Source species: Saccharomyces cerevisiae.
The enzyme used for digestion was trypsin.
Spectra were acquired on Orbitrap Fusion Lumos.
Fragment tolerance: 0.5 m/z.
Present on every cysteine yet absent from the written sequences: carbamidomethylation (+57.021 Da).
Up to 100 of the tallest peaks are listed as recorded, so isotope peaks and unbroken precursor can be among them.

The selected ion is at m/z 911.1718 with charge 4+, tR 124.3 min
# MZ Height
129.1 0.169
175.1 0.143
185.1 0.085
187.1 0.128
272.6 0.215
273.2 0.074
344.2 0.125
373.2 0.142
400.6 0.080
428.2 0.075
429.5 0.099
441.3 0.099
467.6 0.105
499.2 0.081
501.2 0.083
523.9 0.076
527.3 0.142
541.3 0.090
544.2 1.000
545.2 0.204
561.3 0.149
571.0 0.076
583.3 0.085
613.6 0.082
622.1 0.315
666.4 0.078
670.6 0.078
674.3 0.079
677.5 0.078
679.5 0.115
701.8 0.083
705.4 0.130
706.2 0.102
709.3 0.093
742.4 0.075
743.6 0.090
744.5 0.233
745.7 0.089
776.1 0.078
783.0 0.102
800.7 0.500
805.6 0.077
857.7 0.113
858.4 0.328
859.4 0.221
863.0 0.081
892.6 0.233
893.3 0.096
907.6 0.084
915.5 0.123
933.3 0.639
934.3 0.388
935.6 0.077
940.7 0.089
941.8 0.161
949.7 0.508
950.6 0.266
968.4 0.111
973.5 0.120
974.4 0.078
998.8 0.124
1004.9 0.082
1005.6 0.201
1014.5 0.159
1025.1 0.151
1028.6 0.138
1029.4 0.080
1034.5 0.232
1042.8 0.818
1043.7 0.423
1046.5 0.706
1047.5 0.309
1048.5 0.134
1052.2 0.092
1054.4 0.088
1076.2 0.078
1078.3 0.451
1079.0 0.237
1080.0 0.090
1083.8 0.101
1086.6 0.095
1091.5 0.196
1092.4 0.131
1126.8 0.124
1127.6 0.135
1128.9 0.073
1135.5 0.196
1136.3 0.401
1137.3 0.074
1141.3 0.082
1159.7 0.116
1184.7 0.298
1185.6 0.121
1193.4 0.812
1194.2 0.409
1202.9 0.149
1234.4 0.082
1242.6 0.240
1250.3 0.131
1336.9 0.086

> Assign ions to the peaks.
175.1 [y1+], 523.9 [b10++], 544.2 [y5+], 545.2 [y5+ isotope], 561.3 [b5+], 622.1 [y11++ or y16-H2O+++], 679.5 [y12++], 705.4 [b7+], 709.3 [y18+++], 744.5 [y7+], 858.4 [y8+], 859.4 [y8+ isotope], 892.6 [y16-H3PO4++], 915.5 [b18-H3PO4++], 933.3 [b9+], 934.3 [b9+ isotope], 949.7 [y17-H3PO4++], 973.5 [y9+], 974.4 [y9+ isotope], 1046.5 [b10+], 1047.5 [b10+ isotope], 1078.3 [b20++], 1086.6 [y10+], 1091.5 [y19++], 1135.5 [y21-H3PO4++], 1184.7 [y21++], 1242.6 [y11+]

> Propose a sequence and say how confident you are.
KMTEAGSLDLIDDAGENS(ph)DLEDRIDNSLPGSQR
Estimated confidence: almost certain
Alternatives: none

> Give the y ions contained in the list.
y1, y5, y7, y8, y9, y10, y11, y12, y18, y19 and y21.

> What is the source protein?
Periodic tryptophan protein 2 (PWP2, P25635), residues 634 to 666.